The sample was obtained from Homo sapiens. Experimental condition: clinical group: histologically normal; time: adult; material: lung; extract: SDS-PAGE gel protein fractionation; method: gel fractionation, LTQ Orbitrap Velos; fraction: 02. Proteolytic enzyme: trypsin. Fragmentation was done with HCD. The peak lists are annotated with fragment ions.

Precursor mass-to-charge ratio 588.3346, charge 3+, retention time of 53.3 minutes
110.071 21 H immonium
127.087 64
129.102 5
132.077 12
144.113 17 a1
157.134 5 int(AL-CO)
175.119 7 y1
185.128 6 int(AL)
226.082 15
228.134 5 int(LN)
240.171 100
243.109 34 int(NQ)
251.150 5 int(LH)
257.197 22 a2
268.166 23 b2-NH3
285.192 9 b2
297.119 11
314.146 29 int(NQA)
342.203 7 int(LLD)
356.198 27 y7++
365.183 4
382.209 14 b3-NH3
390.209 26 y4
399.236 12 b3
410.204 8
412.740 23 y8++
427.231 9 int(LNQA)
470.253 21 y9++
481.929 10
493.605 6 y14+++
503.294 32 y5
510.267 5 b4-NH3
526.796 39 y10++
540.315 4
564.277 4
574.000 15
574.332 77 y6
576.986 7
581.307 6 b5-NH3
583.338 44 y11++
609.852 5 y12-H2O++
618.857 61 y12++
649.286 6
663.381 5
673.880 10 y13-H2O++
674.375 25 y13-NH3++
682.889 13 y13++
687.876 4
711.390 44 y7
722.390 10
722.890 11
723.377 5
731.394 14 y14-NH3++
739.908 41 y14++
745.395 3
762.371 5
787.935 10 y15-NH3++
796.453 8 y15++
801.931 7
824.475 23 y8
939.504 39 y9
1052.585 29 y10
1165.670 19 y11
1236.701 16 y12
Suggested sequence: (carb)-KLNQALLDLHALGSAR, almost certain
Modifications: carbamylation on the N-terminus
Formula: C76H131N25O23
Share of listed intensity explained: 74%
Bond coverage: 13 of 15
Source protein: Ferritin light chain (FTL, P02792)
Measured neutral mass: 1761.982 Da
Order taken from the database: G13-A15